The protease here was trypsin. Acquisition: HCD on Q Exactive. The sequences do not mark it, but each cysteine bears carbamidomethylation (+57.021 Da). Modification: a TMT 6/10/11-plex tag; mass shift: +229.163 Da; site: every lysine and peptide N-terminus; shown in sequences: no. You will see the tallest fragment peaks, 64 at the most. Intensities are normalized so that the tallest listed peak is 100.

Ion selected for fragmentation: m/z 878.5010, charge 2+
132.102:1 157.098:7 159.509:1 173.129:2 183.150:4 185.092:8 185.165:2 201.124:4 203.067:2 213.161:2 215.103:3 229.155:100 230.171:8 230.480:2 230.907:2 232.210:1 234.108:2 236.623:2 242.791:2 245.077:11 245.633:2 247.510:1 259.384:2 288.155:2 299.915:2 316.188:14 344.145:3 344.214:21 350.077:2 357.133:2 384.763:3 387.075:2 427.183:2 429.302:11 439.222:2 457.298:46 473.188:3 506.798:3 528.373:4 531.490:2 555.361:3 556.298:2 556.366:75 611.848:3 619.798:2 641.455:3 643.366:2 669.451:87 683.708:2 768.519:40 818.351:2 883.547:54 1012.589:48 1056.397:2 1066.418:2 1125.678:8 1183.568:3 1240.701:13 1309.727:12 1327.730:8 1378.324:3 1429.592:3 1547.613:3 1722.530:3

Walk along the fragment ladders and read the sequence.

The precursor ion at m/z 878.5010 carries charge 2+, so its neutral mass is 1754.987 Da.

y series read C-terminus first; origin at water plus a proton (19.018):
y1 132.102: +113.084 = L/I
y2 229.155: +97.053 = P
y3 316.188: +87.033 = S
From the final y ion to the whole peptide (MH+): 1439.81 = a gap, left open

b series, N-terminal residue first, counted from a proton (1.007):
b1 344.214: +343.207 = N with the terminal +229.16
b2 457.298: +113.084 = L/I
b3 556.366: +99.068 = V
b4 669.451: +113.085 = L/I
b5 768.519: +99.068 = V
b6 883.547: +115.028 = D
b7 1012.589: +129.042 = E
b8 1125.678: +113.089 = L/I
b9 1240.701: +115.023 = D
b10 1327.730: +87.029 = S

Given the precursor mass, the b ion at 1327.730 and the y ion at 316.188 break bonds that are 113.08 apart: L/I

The assignment is NLVLVDELDSLSPI, and calculation gives its mass as 1754.987 Da. The masses do not tell L from I, so that choice is not read from the ladders.

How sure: 0.99
What each peak is: 132.102 [y1], 229.155 [y2], 316.188 [y3], 344.214 [b1], 457.298 [b2], 556.366 [b3], 669.451 [b4], 768.519 [b5], 883.547 [b6], 1012.589 [b7], 1125.678 [b8], 1240.701 [b9], 1327.730 [b10], 1309.727 [b10-H2O], 429.302 [a2], 528.373 [a3], 641.455 [a4], 157.098 [internal-SP-CO], 173.129 [internal-SL-CO], 185.092 [internal-SP], 185.165 [internal-LV-CO], 201.124 [internal-SL], 203.067 [internal-DS], 213.161 [internal-LV], 215.103 [internal-VD], 245.077 [internal-DE], 288.155 [internal-SLS], 344.145 [internal-VDE], 473.188 [internal-DELD], 230.171 [tag ion]